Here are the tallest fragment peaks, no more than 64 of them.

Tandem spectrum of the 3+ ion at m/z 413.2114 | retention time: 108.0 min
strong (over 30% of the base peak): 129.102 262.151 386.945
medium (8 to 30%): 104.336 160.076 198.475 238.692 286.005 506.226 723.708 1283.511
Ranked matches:
  KLS(+79.97)PIIEDSR (60%)
  anything else (40%)
Ion assignments:
y(2) 262.151
y(4) 506.226

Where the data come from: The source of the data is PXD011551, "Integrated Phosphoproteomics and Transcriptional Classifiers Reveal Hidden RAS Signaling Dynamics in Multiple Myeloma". Sample organism: Homo sapiens. Sample conditions: health: multiple myeloma; strain: MM.1S; extract: phosphopeptide enrichment (Fe3+-IMAC). The proteins had been digested by trypsin. The instrument was Q Exactive Plus, and the fragmentation method was HCD.